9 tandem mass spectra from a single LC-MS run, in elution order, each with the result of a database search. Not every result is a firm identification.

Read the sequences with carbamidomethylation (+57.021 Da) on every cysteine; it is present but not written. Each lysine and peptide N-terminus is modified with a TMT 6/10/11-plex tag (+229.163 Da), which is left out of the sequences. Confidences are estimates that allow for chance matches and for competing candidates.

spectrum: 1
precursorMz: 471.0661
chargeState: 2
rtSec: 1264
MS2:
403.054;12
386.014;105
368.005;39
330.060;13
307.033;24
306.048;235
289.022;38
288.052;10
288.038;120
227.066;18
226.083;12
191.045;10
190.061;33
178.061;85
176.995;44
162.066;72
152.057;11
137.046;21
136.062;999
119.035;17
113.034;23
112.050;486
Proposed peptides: none found

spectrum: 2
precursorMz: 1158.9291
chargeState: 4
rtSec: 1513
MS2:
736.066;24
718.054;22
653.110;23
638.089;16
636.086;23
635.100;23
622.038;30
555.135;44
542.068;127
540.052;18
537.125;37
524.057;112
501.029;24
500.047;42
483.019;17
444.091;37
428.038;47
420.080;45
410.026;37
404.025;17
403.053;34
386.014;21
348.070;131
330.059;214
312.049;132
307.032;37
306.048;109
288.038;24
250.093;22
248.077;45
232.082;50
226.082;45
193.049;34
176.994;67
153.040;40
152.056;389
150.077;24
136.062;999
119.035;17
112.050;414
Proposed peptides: no reliable match

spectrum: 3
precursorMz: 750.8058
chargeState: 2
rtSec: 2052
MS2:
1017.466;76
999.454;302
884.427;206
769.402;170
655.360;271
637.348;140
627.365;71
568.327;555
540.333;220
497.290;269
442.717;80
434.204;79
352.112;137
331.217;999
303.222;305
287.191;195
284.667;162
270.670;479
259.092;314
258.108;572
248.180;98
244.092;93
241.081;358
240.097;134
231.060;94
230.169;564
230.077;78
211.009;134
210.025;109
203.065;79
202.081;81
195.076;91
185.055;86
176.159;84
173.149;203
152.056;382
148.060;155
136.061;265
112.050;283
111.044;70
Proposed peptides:
  TPS[Phospho]ASNDDQQE | good, 95%
Mods: phosphorylation on S3 | Mass error: -0.6 ppm | Explained intensity: 56%
Peak assignments: b1 = 331.217, y2-H2O = 258.108, whole tag = 230.169, b4-H3PO4 = 568.327, y2-NH3 = 259.092, a1 = 303.222, b8-H3PO4 = 999.454, b5-H3PO4 = 655.360, b3-H3PO4 = 497.290, b7-H3PO4 = 884.427, b6-H3PO4 = 769.402, y1 = 148.060, int(DD) = 231.060, int(DQ) = 244.092, int(SN) = 202.081, int(DD-CO) = 203.065, int(ND) = 230.077

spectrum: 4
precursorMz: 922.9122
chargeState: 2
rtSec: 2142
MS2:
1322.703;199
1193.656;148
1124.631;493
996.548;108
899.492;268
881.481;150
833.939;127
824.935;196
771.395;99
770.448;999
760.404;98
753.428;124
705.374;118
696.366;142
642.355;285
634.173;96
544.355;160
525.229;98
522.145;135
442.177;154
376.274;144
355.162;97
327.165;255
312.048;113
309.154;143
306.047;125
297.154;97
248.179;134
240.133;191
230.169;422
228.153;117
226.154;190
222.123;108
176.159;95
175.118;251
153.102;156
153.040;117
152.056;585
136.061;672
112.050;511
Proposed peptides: not identified

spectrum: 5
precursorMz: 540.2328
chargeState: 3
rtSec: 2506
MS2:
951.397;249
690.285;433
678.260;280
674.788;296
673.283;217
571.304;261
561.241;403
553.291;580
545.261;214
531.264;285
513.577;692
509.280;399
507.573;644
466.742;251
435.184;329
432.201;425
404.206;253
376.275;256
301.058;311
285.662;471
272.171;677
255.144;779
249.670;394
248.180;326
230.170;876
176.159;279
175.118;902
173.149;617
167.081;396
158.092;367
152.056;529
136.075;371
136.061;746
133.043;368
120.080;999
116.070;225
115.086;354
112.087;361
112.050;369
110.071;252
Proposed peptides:
  S[Phospho]RDFNEECPR | good, 85%
  none of these | speculative, 15%
Mods: phosphorylation on S1 | Mass error: -2.7 ppm | Explained intensity: 47%
Peak assignments: imm F = 120.080, y1 = 175.118, whole tag = 230.170, y2-NH3 = 255.144, y2 = 272.171, parent-H3PO4^3 = 507.573, b3-H3PO4^2 = 285.662, y5 = 690.285, y3 = 432.201, y4 = 561.241, imm C(cam) = 133.043, y1-NH3 = 158.092, imm R-NH3 = 112.087, y7 = 951.397, b7-H3PO4^2 = 545.261

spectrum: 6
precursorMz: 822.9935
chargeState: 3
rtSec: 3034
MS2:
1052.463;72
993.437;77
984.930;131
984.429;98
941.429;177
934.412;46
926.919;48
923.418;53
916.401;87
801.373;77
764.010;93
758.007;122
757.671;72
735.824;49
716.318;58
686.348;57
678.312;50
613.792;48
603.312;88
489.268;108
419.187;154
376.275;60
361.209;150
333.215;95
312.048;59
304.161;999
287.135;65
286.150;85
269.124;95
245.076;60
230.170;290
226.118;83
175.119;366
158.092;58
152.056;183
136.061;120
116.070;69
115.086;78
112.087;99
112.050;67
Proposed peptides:
  MQNT[Phospho]DDEERPQLS[Phospho]DDER | firm, 99%
Mods: phosphorylation on T4 and phosphorylation on S13 | Mass error: -1.0 ppm | Explained intensity: 68%
Peak assignments: y2 = 304.161, y1 = 175.119, whole tag = 230.170, y8-H3PO4 = 941.429, y3 = 419.187, b1 = 361.209, b2 = 489.268, imm R-NH3 = 112.087, a1 = 333.215, b3 = 603.312, b6-H3PO4 = 916.401, y2-H2O = 286.150, int(PQ) = 226.118, b5-H3PO4 = 801.373, y2-NH3 = 287.135, int(DE) = 245.076, y1-NH3 = 158.092, y6-H3PO4 = 716.318, b4-H3PO4 = 686.348, y11-H3PO4^2 = 678.312, y12-H3PO4^2 = 735.824, y10-H3PO4^2 = 613.792

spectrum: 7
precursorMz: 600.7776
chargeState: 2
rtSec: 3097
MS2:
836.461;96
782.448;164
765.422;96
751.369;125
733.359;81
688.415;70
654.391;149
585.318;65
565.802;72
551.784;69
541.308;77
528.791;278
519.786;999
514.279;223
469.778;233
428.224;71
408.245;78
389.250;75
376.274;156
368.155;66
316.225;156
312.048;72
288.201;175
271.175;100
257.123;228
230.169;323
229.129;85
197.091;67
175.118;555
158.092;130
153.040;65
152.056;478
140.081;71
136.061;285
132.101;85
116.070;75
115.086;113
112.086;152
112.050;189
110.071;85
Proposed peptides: unassigned

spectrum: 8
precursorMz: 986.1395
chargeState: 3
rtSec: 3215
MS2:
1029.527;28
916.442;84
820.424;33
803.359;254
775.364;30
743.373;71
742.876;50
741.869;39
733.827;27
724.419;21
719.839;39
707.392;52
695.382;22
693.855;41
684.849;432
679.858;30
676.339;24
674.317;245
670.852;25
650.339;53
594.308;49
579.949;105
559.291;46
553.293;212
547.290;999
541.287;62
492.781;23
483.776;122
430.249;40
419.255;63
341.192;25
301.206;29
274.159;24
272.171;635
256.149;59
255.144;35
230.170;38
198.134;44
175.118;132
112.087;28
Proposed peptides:
  MWTYMRSAEPS[Phospho]VFTRTTAEGVAR | speculative, 15%
  MWTYMRSAEPSVFTRT[Phospho]TAEGVAR | speculative, 10%
  MWTYMRSAEPSVFTRTT[Phospho]AEGVAR | speculative, 10%
  MWTYMRSAEPSVFT[Phospho]RTTAEGVAR | speculative, 10%
  none of these | tentative, 55%
Localization is not certain.
Peak assignments under the best match: b2 = 547.290, y1 = 175.118, b10^2 = 741.869, whole tag = 230.170, imm R-NH3 = 112.087

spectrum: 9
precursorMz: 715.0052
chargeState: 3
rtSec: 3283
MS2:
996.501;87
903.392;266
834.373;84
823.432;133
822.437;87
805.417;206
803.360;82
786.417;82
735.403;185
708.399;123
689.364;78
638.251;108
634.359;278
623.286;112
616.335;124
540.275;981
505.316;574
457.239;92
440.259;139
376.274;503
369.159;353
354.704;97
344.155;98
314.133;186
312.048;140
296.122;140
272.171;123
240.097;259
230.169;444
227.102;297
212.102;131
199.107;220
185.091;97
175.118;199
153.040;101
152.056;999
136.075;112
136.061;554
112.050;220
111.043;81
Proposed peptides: none found

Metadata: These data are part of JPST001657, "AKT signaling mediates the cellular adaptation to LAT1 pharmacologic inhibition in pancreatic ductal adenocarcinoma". Organism: Homo sapiens. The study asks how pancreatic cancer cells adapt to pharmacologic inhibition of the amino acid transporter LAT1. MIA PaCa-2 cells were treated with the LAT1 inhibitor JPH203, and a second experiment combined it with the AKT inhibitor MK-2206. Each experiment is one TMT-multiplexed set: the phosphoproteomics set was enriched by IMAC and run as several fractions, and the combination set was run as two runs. The proteins underwent trypsin digestion. The mass spectrometer used for acquisition was Q Exactive.